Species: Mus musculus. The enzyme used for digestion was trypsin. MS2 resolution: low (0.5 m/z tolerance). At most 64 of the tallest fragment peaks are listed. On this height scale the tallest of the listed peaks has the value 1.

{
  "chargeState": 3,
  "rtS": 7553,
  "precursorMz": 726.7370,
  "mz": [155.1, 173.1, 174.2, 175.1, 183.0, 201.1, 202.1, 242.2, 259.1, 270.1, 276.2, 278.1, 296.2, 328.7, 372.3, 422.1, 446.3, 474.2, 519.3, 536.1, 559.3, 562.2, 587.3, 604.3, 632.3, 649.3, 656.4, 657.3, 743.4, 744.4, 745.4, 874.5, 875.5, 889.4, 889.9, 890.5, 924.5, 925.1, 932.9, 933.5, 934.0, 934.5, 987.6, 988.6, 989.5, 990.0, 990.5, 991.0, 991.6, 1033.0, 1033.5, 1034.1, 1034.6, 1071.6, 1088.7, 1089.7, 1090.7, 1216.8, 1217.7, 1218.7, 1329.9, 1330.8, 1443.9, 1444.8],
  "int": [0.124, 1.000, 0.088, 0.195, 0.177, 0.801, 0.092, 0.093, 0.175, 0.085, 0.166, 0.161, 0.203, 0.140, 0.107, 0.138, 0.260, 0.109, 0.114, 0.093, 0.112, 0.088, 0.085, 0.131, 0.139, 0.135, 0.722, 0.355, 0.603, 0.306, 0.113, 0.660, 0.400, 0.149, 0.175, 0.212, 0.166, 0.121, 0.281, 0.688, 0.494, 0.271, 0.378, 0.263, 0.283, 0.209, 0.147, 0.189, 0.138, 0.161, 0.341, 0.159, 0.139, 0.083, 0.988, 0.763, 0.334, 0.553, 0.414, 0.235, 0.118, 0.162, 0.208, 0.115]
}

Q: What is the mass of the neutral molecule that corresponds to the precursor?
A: 2177.189 Da, which is the difference m/z − 1.00728 multiplied by 3.

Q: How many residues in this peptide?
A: Length: 20 residues.

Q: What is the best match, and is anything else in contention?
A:
#1 LSISGNYNLKTLMSPLGITR | almost certain, 99%

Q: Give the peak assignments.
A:
175.1 y1
276.2 y2
446.3 y4
559.3 y5
656.4 y6
328.7 y6^2
743.4 y7
874.5 y8
987.6 y9
1088.7 y10
1216.8 y11
1329.9 y12
1443.9 y13
889.9 y16^2
932.9 y17^2
989.5 y18^2
1033.5 y19^2
201.1 b2
259.1 y2-NH3
1071.6 y10-NH3
183.0 b2-H2O
296.2 b3-H2O
173.1 a2
372.3 y3-NH3 or y7^2
657.3 y6+i
744.4 y7+i
875.5 y8+i
988.6 y9+i
1089.7 y10+i
1217.7 y11+i
1444.8 y13+i